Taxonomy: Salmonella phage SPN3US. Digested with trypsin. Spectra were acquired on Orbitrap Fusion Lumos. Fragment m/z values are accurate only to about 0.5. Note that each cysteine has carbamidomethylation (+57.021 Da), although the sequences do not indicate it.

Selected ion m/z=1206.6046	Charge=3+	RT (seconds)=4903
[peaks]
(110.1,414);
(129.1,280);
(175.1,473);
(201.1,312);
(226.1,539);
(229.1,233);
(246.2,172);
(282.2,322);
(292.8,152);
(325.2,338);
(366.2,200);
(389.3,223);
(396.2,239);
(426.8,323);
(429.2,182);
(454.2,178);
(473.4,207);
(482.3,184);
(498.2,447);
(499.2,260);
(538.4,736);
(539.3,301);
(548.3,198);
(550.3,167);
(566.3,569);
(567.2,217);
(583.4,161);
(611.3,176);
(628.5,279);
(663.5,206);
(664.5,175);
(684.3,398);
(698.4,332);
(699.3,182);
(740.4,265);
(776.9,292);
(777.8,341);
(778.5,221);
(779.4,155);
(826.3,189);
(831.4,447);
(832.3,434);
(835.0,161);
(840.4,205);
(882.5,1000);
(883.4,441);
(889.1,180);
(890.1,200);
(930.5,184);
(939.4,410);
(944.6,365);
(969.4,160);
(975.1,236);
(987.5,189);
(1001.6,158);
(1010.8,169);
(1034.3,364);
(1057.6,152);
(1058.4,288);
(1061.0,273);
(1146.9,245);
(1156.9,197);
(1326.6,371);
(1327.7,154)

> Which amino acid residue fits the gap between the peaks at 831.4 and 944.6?
Gap of 113.2 observed, consistent with residue mass 113.1 for leucine or isoleucine (L/I).

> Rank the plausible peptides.
VTVEHPDKLEEKFPQVAATGDGPDIIFWAHDR (0.99)

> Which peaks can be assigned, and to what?
y1 = 175.1 | y4 = 498.2 | y5 = 684.3 | y6 = 831.4 | y7 = 944.6 | y8 = 1057.6 | y11 = 1326.6 | b2 = 201.1 | b4 = 429.2 | b5 = 566.3 | b8++ = 454.2 | b13++ = 776.9 | b16++ = 939.4 | b19++ = 1061.0 | b21++ = 1146.9 | b3-H2O = 282.2 | b5-H2O = 548.3 | immonium H = 110.1 | b5 13C = 567.2 | y11 13C = 1327.7

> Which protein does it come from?
Maltose/maltodextrin-binding periplasmic protein (malE, P0AEX9, Escherichia coli), residues 61 to 92.

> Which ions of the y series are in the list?
y1, y4, y5, y6, y7, y8 and y11.

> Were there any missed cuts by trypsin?
n = 2; after K8 and K12.